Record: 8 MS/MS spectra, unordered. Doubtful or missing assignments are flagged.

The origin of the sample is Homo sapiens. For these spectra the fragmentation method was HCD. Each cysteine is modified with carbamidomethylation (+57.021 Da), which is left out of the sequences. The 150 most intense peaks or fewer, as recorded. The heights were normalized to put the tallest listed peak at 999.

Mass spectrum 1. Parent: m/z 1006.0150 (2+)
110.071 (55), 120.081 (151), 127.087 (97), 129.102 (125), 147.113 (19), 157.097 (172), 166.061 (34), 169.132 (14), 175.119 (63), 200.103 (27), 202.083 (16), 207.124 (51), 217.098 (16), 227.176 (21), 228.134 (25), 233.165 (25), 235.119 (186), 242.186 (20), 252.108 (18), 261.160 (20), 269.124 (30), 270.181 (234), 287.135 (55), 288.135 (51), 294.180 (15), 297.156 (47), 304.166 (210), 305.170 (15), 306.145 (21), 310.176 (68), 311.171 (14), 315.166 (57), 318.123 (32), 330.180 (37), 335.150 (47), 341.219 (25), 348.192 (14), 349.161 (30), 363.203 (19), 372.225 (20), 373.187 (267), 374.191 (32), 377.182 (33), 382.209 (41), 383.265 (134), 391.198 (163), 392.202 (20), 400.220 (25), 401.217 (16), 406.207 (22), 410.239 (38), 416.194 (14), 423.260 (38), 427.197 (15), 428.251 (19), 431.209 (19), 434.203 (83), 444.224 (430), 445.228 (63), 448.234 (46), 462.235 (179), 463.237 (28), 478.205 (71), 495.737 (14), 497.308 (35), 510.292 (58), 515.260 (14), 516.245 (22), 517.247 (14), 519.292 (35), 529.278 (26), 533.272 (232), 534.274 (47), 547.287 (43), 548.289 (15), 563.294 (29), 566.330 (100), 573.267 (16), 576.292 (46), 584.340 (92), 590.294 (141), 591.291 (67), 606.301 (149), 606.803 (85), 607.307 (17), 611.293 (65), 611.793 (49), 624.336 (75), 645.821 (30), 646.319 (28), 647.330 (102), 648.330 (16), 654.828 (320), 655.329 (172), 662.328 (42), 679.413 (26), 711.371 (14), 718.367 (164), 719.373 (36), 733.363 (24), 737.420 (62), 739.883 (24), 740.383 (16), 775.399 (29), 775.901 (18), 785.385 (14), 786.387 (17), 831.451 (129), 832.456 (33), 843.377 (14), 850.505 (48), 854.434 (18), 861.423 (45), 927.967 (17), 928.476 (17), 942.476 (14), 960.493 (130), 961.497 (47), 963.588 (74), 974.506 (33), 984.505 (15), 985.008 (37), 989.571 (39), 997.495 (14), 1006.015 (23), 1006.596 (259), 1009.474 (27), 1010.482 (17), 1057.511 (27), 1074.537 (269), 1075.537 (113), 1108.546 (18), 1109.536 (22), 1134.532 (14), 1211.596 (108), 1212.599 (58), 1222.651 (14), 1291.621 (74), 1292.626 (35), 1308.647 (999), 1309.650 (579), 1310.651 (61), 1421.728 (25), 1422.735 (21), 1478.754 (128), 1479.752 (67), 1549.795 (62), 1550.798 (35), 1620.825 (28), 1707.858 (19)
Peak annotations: Imm-H (110.071) | Imm-F (120.081) | a1 (129.102) | b1 (157.097) | y1 (175.119) | AQ internal (200.103) | PH-CO internal (207.124) | PH internal (235.119) | HN internal (252.108) | SAAG internal (287.135) | FSA-H2O internal (288.135) | b2 (304.166) | b2 13C (305.170) | FSA internal (306.145) | y2-NH3 (318.123) | y2 (335.150) | PHN internal (349.161) | a3 (363.203) | b3-H2O (373.187) | b3-H2O 13C (374.191) | FSAA internal (377.182) | b3 (391.198) | b3 13C (392.202) | y3-NH3 (431.209) | b4-H2O (444.224) | b4-H2O 13C (445.228) | y3 (448.234) | b4 (462.235) | b4 13C (463.237) | PHNE internal (478.205) | b5-H2O (515.260) | b5 (533.272) | b5 13C (534.274) | y4 (576.292) | b6 (590.294) | PHNEI internal (591.291) | y10++ (606.301) | y10++ 13C (606.803) | y10++ 13C2 (607.307) | y11-H2O++ (645.821) | y11-H2O++ 13C (646.319) | y5 (647.330) | y5 13C (648.330) | y11++ (654.828) | y11++ 13C (655.329) | PHNEIA internal (662.328) | y12++ (711.371) | y6 (718.367) | y6 13C (719.373) | y13++ (739.883) | y13++ 13C (740.383) | y14++ (775.399) | y14++ 13C (775.901) | y7 (831.451) | y7 13C (832.456) | y16++ (854.434) | y17++ (927.967) | y17++ 13C (928.476) | y8-H2O (942.476) | y8 (960.493) | y8 13C (961.497) | parent-NH3++ (997.495) | parent++ (1006.015) | y9-NH3 (1057.511) | y9 (1074.537) | y9 13C (1075.537) | y10 (1211.596) | y10 13C (1212.599) | y11-NH3 (1291.621) | y11-NH3 13C (1292.626) | y11 (1308.647) | y11 13C (1309.650) | y11 13C2 (1310.651) | y12 (1421.728) | y12 13C (1422.735) | y13 (1478.754) | y13 13C (1479.752) | y14 (1549.795) | y14 13C (1550.798) | y15 (1620.825) | y16 (1707.858)
Leading candidate: [Carbamyl]-IFSAAGLPHNEIAAQICR - firm
Error: +2.4 ppm
Backbone bonds with an ion: 17 of 17
Measured neutral mass: 2010.015 Da
Residues the ladder does not order: none

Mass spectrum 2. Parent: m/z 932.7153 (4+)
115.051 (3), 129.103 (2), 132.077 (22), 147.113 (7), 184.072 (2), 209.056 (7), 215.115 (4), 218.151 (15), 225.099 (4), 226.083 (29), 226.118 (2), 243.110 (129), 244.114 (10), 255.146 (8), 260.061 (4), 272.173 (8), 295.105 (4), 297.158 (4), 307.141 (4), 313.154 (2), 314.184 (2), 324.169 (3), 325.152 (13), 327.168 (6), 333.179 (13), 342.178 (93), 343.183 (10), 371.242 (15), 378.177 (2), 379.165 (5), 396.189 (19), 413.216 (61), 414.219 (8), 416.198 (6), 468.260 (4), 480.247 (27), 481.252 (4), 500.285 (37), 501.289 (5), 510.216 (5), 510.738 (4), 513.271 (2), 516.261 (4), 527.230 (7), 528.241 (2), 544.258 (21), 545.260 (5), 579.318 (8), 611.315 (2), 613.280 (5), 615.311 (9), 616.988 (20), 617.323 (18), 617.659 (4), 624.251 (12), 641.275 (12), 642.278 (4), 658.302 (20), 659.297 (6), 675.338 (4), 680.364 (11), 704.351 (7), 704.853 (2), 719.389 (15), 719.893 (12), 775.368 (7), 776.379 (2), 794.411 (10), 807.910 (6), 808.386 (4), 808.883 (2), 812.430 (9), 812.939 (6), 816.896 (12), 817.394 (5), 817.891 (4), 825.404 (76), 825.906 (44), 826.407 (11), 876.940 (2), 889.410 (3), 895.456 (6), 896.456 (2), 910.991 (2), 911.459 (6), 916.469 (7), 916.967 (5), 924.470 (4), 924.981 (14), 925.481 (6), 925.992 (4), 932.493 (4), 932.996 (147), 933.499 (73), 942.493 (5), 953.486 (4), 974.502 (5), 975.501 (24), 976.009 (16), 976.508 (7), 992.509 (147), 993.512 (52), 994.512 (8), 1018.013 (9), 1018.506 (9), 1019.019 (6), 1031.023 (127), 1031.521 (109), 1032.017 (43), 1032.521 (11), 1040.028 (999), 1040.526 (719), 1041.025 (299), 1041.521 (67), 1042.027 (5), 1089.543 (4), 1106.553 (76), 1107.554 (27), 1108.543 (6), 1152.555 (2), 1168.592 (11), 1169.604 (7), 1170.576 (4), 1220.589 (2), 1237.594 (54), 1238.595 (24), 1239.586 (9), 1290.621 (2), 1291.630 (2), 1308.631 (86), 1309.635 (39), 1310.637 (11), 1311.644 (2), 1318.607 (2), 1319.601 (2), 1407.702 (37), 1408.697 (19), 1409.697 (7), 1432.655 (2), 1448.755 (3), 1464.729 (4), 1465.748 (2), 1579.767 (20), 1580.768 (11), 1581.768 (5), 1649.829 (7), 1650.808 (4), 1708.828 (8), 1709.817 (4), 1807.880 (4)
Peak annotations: y1-H2O (129.103) | y1 (147.113) | NQ-CO internal (215.115) | y2 (218.151) | NQ internal (243.110) | NQ internal 13C (244.114) | NPT internal (313.154) | AKN internal (314.184) | y3 (333.179) | NQV internal (342.178) | NQV internal 13C (343.183) | NQVA internal (413.216) | NQVA internal 13C (414.219) | VAMN internal (416.198) | y4 (480.247) | y4 13C (481.252) | TERL internal (500.285) | TERL internal 13C (501.289) | PTNTV internal (513.271) | y5 (579.318) | y17+++ (616.988) | y17+++ 13C (617.323) | y17+++ 13C2 (617.659) | y6 (680.364) | y13++ (704.351) | y13++ 13C (704.853) | y7 (794.411) | b7 (808.386) | y15-NH3++ (816.896) | y15-NH3++ 13C (817.394) | y15-NH3++ 13C2 (817.891) | y15++ (825.404) | y15++ 13C (825.906) | y15++ 13C2 (826.407) | y8 (895.456) | y8 13C (896.456) | y9-H2O (974.502) | y9 (992.509) | y9 13C (993.512) | y9 13C2 (994.512) | y19++ (1018.013) | y19++ 13C (1018.506) | b19-H2O++ (1031.023) | b19-H2O++ 13C (1031.521) | b19-H2O++ 13C2 (1032.017) | b19-H2O++ 13C3 (1032.521) | b19++ (1040.028) | b19++ 13C (1040.526) | b19++ 13C2 (1041.025) | b19++ 13C3 (1041.521) | y10 (1106.553) | y10 13C (1107.554) | y11 (1237.594) | y11 13C (1238.595) | y12-H2O (1290.621) | y12-H2O 13C (1291.630) | y12 (1308.631) | y12 13C (1309.635) | y12 13C2 (1310.637) | y12 13C3 (1311.644) | y13 (1407.702) | y13 13C (1408.697) | y13 13C2 (1409.697)
Leading candidate: [Acetyl]-TPSYVAFTDTERLIGDAAKNQVAMNPTNTVFDAK - good
Error: +3.3 ppm
Backbone bonds with an ion: 17 of 33
Measured neutral mass: 3726.832 Da
Residues the ladder does not order: T1-F7, T8-G15, D16-A17, A18-K19, N20-Q21

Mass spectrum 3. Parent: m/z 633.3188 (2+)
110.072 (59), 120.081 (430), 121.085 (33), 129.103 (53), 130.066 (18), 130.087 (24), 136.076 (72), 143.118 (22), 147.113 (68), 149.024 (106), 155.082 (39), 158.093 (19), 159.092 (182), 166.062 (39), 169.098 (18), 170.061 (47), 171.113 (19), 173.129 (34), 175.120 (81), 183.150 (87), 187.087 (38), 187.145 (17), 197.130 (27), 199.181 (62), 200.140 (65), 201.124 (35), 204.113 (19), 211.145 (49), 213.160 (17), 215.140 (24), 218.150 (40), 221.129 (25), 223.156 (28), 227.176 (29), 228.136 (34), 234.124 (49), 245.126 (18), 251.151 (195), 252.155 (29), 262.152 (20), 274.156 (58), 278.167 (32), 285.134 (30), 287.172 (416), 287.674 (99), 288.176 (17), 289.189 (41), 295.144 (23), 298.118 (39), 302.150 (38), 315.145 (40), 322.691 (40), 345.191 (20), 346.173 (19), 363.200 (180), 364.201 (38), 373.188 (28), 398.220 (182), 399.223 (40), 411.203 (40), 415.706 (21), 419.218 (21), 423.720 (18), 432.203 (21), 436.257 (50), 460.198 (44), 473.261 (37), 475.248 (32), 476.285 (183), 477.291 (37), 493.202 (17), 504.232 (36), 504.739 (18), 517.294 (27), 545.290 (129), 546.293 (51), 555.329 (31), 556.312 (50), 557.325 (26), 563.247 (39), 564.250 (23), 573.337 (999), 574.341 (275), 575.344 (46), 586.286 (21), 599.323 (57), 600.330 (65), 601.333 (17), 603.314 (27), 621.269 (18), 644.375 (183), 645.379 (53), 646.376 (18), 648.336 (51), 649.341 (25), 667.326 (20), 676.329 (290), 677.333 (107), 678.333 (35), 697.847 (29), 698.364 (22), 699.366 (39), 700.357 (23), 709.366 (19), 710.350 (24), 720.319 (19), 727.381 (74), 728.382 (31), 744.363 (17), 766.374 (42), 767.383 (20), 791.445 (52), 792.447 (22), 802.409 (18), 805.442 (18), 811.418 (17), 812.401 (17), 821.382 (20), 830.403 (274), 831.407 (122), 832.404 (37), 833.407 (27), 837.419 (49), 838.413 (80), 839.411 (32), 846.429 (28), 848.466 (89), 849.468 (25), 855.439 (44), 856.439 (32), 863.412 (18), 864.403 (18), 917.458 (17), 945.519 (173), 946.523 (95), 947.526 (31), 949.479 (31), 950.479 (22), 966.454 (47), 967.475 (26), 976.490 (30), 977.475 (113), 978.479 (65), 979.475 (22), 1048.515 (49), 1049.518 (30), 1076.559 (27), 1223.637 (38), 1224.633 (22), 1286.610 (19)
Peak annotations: Imm-F (120.081) | Imm-F 13C (121.085) | PG internal (155.082) | y1-NH3 (158.093) | AP internal (169.098) | y1 (175.120) | PL-CO internal (183.150) | LT-CO internal (187.145) | LT-H2O internal (197.130) | PL internal (211.145) | LT internal (215.140) | y2-NH3 (245.126) | y2 (262.152) | y5-H2O++ (278.167) | y5++ (287.172) | y5++ 13C (287.674) | y5++ 13C2 (288.176) | PGF internal (302.150) | y6++ (322.691) | y3-H2O (345.191) | y3-NH3 (346.173) | y3 (363.200) | y3 13C (364.201) | PGFA internal (373.188) | PLTS internal (399.223) | y9++ (473.261) | y4 (476.285) | y4 13C (477.291) | y5-H2O (555.329) | y5-NH3 (556.312) | y5 (573.337) | y5 13C (574.341) | y5 13C2 (575.344) | y6 (644.375) | y6 13C (645.379) | y7 (791.445) | y7 13C (792.447) | y8 (848.466) | y8 13C (849.468) | y9 (945.519) | y9 13C (946.523) | y9 13C2 (947.526) | y10 (1076.559)
Leading candidate: [Acetyl]-FMPGFAPLTSR - good
Error: -3.5 ppm
Backbone bonds with an ion: 10 of 10
Measured neutral mass: 1264.623 Da
Residues the ladder does not order: none

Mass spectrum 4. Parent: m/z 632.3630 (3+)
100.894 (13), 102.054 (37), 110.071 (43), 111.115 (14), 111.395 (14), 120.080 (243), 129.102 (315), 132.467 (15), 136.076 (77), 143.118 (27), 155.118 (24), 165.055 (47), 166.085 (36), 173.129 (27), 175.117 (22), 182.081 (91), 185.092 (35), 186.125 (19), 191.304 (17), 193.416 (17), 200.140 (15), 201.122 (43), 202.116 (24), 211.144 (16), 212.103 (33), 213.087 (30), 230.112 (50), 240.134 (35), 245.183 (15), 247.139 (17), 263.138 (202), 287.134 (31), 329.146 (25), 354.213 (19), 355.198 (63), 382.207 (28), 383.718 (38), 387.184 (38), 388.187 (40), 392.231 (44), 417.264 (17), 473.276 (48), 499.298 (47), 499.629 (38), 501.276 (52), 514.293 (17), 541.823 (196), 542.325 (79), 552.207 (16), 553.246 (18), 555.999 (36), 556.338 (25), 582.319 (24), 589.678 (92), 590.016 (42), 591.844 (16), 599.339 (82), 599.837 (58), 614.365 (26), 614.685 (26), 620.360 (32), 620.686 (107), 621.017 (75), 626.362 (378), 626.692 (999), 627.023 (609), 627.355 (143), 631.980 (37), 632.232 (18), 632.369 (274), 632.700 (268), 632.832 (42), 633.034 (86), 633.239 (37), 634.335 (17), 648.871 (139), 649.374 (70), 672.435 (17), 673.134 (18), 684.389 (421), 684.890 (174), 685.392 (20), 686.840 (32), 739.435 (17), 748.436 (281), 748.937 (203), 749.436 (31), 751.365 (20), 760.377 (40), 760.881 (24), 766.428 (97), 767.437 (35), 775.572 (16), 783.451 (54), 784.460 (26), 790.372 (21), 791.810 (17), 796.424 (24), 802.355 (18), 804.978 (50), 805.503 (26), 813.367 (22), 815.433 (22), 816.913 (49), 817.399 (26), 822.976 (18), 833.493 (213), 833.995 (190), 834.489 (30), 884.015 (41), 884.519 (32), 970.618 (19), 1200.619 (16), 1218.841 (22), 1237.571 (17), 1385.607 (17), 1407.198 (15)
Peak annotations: SL-CO internal (173.129) | y1 (175.117) | KA internal (200.140) | SL internal (201.122) | a2 (202.116) | PI internal (211.144) | b2-H2O (212.103) | b2-NH3 (213.087) | b2 (230.112) | b3 (287.134) | b4-H2O (382.207) | y7-NH3++ (383.718) | y7++ (392.231) | y10++ (541.823) | y10++ 13C (542.325) | b6-NH3 (582.319) | y17+++ (589.678) | y17+++ 13C (590.016) | parent-H2O+++ (626.362) | parent-NH3+++ (626.692) | parent-NH3+++ 13C (627.023) | parent-NH3+++ 13C2 (627.355) | y12++ (648.871) | y12++ 13C (649.374) | y13++ (684.389) | y13++ 13C (684.890) | y13++ 13C2 (685.392) | y14-H2O++ (739.435) | y14++ (748.436) | y14++ 13C (748.937) | y14++ 13C2 (749.436) | y7-NH3 (766.428) | y7-NH3 13C (767.437) | y7 (783.451) | y7 13C (784.460) | b8-NH3 (796.424) | y15++ (804.978) | y16++ (833.493) | y16++ 13C (833.995) | y16++ 13C2 (834.489) | y17++ (884.015) | y17++ 13C (884.519)
Leading candidate: QTGIKAVDSLVPIGRGQR - firm
Error: -4.0 ppm
Backbone bonds with an ion: 9 of 17
Measured neutral mass: 1894.067 Da
Residues the ladder does not order: V7-D8, S9-V11, P12-Q17

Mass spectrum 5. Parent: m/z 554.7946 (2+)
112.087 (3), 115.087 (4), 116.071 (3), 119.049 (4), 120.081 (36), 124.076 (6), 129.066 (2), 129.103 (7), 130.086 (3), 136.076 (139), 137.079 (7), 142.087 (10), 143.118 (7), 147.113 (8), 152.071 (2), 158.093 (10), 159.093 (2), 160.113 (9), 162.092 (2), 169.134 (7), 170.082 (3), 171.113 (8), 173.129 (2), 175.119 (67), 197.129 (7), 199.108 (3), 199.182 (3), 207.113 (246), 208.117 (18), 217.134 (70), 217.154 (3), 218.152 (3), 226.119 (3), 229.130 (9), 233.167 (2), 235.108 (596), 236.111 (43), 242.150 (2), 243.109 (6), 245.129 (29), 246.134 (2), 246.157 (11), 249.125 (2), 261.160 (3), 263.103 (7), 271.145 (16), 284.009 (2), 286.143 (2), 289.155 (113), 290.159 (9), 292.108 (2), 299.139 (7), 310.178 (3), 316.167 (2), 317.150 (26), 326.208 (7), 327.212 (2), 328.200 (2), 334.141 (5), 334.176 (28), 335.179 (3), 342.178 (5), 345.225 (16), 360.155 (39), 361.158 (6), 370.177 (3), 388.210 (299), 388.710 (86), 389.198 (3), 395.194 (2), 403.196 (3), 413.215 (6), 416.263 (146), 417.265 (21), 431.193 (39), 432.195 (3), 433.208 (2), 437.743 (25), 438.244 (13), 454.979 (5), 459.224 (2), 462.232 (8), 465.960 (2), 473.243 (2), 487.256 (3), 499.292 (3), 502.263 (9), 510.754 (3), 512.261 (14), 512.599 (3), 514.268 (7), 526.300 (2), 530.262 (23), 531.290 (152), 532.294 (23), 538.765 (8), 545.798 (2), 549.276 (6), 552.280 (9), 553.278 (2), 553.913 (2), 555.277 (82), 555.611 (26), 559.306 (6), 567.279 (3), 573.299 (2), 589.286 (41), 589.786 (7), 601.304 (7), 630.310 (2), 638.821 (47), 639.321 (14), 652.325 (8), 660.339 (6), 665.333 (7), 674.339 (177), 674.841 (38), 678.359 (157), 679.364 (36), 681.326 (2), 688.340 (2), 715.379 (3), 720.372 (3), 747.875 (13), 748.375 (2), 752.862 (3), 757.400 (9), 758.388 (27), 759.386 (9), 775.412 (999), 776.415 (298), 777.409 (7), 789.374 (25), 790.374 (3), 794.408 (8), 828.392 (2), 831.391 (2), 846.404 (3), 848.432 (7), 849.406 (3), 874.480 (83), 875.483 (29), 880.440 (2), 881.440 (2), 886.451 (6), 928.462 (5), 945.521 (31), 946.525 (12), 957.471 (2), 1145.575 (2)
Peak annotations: Imm-R-NH3 (112.087) | Imm-F (120.081) | Imm-Y (136.076) | Imm-Y 13C (137.079) | AV-CO internal (143.118) | y1-NH3 (158.093) | VP-CO internal (169.134) | AV internal (171.113) | y1 (175.119) | VP internal (197.129) | a2 (207.113) | a2 13C (208.117) | PF-CO internal (217.134) | y2-NH3 (229.130) | b2 (235.108) | b2 13C (236.111) | AVA internal (242.150) | PF internal (245.129) | PF internal 13C (246.134) | y2 (246.157) | FD internal (263.103) | b3-H2O (316.167) | y3-H2O (327.212) | y3-NH3 (328.200) | FDA internal (334.141) | b3 (334.176) | b3 13C (335.179) | y3 (345.225) | PFD internal (360.155) | PFD internal 13C (361.158) | y7++ (388.210) | y7++ 13C (388.710) | b4-H2O (413.215) | y4 (416.263) | y4 13C (417.265) | PFDA internal (431.193) | PFDA internal 13C (432.195) | FDAV internal (433.208) | y8++ (437.743) | y8++ 13C (438.244) | VPFD internal (459.224) | y5-NH3 (514.268) | PFDAV internal (530.262) | y5 (531.290) | y5 13C (532.294) | y6 (678.359) | y6 13C (679.364) | y7-H2O (757.400) | y7-NH3 (758.388) | y7-NH3 13C (759.386) | y7 (775.412) | y7 13C (776.415) | y8 (874.480) | y8 13C (875.483) | y9 (945.521) | y9 13C (946.525)
Leading candidate: YAVPFDAVAR - firm
Error: +3.0 ppm
Backbone bonds with an ion: 9 of 9
Measured neutral mass: 1107.575 Da
Residues the ladder does not order: none

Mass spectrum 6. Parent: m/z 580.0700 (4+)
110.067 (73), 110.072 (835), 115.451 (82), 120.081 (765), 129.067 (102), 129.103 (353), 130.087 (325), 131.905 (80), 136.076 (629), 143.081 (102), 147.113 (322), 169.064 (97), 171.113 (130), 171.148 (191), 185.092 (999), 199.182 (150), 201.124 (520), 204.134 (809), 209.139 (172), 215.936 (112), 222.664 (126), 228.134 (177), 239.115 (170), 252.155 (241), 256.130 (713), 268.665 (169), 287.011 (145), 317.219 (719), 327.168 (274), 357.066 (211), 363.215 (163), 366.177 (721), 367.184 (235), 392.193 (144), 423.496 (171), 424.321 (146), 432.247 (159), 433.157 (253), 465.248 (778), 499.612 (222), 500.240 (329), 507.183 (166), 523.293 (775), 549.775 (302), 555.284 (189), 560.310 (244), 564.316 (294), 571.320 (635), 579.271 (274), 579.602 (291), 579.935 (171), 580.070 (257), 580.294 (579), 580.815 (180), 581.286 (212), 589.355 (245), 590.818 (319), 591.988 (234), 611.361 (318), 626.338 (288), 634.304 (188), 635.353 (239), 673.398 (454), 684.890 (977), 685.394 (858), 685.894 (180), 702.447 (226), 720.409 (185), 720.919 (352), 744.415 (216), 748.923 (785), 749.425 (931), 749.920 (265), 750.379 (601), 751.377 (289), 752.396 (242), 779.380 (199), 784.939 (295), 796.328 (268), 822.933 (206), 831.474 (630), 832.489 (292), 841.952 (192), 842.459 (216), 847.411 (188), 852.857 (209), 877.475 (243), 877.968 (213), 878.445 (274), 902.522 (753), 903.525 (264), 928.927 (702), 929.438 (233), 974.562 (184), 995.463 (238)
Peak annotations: Imm-H (110.072) | Imm-F (120.081) | AG internal (129.067) | y1-H2O (129.103) | y1-NH3 (130.087) | AA internal (143.081) | y1 (147.113) | VA internal (171.113) | a2 (201.124) | y2 (204.134) | y3 (317.219) | b3 (366.177) | b3 13C (367.184) | y4 (432.247) | b4 (465.248) | y14+++ (499.612) | y15+++ (523.293) | y5 (560.310) | b5 (564.316) | parent++++ (580.070) | y11++ (611.361) | b6 (635.353) | y6 (673.398) | y12++ (684.890) | y12++ 13C (685.394) | y12++ 13C2 (685.894) | y13++ (720.409) | y7 (744.415) | y14++ (748.923) | y14++ 13C (749.425) | y14++ 13C2 (749.920) | b7 (750.379) | b7 13C (751.377) | b16++ (822.933) | y16++ (841.952) | y16++ 13C (842.459) | y17++ (877.475) | b9 (878.445)
Leading candidate: VEHVVADAGAFLRHAALQDIGK - good
Error: +7.3 ppm
Backbone bonds with an ion: 16 of 21
Measured neutral mass: 2316.251 Da
Residues the ladder does not order: V1-H3, L12-A15

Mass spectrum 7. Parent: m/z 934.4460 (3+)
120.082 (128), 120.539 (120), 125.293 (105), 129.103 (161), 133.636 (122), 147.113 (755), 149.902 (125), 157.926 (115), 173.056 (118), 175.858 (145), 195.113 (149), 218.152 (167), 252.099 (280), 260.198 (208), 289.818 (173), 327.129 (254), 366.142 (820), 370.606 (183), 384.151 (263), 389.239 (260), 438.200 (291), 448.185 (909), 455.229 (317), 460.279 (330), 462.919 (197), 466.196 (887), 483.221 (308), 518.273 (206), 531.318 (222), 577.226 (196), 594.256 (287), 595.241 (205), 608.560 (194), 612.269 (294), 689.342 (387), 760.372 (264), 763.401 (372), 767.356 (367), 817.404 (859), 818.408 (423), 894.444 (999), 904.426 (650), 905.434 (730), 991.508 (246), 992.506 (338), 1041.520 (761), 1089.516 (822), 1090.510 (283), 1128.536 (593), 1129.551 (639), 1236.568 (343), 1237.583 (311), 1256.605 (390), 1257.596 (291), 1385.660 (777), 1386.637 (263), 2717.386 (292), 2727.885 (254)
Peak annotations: Imm-F (120.082) | y1-H2O (129.103) | y1 (147.113) | y2 (260.198) | y3 (389.239) | y4 (460.279) | y5 (531.318) | y7 (763.401) | y8 (894.444) | y9 (1041.520) | y10 (1128.536) | y11 (1256.605) | y12 (1385.660)
Leading candidate: [Carbamyl]-PFLETSAKNATNVEQSFMTMAAEIK - fair; else PFLETSAK[Carbamyl]NATNVEQSFMTMAAEIK - speculative
The site of the modification is ambiguous.
Measured neutral mass: 2800.316 Da

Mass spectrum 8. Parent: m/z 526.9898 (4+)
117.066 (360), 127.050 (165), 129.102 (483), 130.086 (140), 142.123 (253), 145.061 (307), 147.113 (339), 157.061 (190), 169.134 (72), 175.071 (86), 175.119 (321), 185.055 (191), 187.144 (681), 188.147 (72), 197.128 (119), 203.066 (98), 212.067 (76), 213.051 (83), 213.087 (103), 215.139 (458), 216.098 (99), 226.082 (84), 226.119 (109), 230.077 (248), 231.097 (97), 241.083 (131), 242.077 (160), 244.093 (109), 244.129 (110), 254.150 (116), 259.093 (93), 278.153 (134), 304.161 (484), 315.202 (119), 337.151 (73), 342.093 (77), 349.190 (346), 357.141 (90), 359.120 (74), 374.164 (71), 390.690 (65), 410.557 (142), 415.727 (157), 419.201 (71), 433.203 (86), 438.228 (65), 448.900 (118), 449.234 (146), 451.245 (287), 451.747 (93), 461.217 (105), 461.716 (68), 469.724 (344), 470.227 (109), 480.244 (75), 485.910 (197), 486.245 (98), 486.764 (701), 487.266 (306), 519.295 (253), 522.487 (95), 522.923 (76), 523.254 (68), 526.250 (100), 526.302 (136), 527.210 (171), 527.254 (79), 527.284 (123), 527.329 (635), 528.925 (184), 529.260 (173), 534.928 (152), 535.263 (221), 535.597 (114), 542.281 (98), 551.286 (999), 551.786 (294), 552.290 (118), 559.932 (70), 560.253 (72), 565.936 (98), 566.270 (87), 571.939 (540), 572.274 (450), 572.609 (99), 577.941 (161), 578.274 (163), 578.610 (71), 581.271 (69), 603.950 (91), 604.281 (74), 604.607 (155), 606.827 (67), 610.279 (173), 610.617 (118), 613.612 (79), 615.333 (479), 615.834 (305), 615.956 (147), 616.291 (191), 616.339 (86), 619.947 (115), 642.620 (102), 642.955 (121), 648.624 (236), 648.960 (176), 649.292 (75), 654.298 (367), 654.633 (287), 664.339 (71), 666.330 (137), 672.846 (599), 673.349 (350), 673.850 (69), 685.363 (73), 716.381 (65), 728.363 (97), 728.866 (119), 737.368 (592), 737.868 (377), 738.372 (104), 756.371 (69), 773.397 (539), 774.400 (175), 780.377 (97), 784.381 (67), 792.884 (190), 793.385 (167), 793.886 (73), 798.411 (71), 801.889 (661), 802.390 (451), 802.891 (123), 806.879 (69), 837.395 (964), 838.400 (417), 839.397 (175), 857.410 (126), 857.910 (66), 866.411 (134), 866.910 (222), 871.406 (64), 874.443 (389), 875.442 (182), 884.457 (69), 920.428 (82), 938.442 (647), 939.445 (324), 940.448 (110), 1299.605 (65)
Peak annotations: a2 (117.066) | b2-H2O (127.050) | b2 (145.061) | SD-CO internal (175.071) | y1 (175.119) | SD-H2O internal (185.055) | SD internal (203.066) | NE-CO internal (216.098) | NE-H2O internal (226.082) | DN internal (230.077) | EE-CO internal (231.097) | EE-H2O internal (241.083) | b3-H2O (242.077) | NE internal (244.093) | DK internal (244.129) | EE internal (259.093) | y2 (304.161) | DNE internal (359.120) | y10+++ (410.557) | y6++ (415.727) | y3 (433.203) | y11+++ (448.900) | y11+++ 13C (449.234) | y7++ (451.245) | y7++ 13C (451.747) | y8++ (486.764) | y8++ 13C (487.266) | parent-H2O++++ (522.487) | y13+++ (534.928) | y13+++ 13C (535.263) | y13+++ 13C2 (535.597) | y9-H2O++ (542.281) | y9++ (551.286) | y9++ 13C (551.786) | y9++ 13C2 (552.290) | y14+++ (577.941) | y14+++ 13C (578.274) | y14+++ 13C2 (578.610) | y10++ (615.333) | y10++ 13C (615.834) | y15+++ (615.956) | y15+++ 13C (616.291) | y10++ 13C2 (616.339) | y16+++ (654.298) | y16+++ 13C (654.633) | y11-NH3++ (664.339) | y11++ (672.846) | y11++ 13C (673.349) | y11++ 13C2 (673.850) | y5-NH3 (685.363) | y12-H2O++ (728.363) | y12-H2O++ 13C (728.866) | y12++ (737.368) | y12++ 13C (737.868) | y12++ 13C2 (738.372) | y13-H2O++ (792.884) | y13-H2O++ 13C (793.385) | y13-H2O++ 13C2 (793.886) | y13++ (801.889) | y13++ 13C (802.390) | y13++ 13C2 (802.891) | y14-H2O++ (857.410) | y14-H2O++ 13C (857.910) | y14++ (866.411) | y14++ 13C (866.910) | y7-NH3 (884.457)
Leading candidate: GSDNEEEDKEAAQLREER - firm
Error: -0.2 ppm
Backbone bonds with an ion: 14 of 17
Measured neutral mass: 2103.930 Da
Residues the ladder does not order: G1-S2, Q13-R15